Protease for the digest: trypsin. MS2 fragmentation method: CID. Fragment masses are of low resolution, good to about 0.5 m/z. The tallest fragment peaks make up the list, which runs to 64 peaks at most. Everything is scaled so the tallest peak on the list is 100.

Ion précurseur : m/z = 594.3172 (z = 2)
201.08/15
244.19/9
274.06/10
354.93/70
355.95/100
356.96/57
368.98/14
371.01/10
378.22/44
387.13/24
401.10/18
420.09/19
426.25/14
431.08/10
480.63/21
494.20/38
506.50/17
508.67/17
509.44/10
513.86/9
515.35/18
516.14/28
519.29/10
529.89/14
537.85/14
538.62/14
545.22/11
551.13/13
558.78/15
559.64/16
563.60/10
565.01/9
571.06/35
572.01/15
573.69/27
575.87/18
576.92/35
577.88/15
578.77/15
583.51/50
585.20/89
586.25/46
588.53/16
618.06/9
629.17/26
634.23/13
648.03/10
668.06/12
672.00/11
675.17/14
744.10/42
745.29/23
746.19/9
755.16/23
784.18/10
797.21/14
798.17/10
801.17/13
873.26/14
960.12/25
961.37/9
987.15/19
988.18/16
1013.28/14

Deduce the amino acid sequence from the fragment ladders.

The 2+ precursor at m/z 594.3172 corresponds to a neutral mass of 1186.620 Da.

y series, read from the C-terminus, beginning at water plus a proton (19.018):
y2 274.06: +255.04 = a gap, perhaps R + V
y3 387.13: +113.07 = L/I
y4 516.14: +129.01 = E
y5 629.17: +113.03 = L/I
y6 744.10: +114.93 = D
y7 873.26: +129.16 = E
From the end of the y ladder to the whole peptide (MH+): 314.37 = a gap, perhaps K/Q + W

b series (read from the N-terminus; start 1.007, a proton):
b2 201.08: +200.07 = a gap, perhaps A + E, or L/I + S, or T + V
b? 801.17: +600.09 = an unresolved gap
b? 1013.28: +212.11 = a gap, perhaps D + P, or L/I + V
Step from the final b ion to the whole peptide (MH+ - H2O): 156.34 = R

Between the cleavages of b 201.08 and y 873.26, by the precursor mass: 114.29 = N
Between the cleavages of b 1013.28 and y 274.06, by the precursor mass: 98.71 = V

So far the sequence reads <200.07>NEDLELVR, with masses in place of the unread parts. L is written for L/I.

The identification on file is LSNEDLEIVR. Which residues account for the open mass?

200.07 = LS (calculated 200.116)
Calculated mass 1186.619 Da; observed 1186.620 Da.

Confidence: very high
Fragment matches: b_2 = 201.08, y_2 = 274.06, y_3 = 387.13, y_8++ = 494.20, y_4 = 516.14, prec-H2O++ = 585.20, y_5 = 629.17, y_6 = 744.10, y_6 isotope = 745.29, b_7-NH3 = 784.18, b_7 = 801.17, y_7 = 873.26, b_9 = 1013.28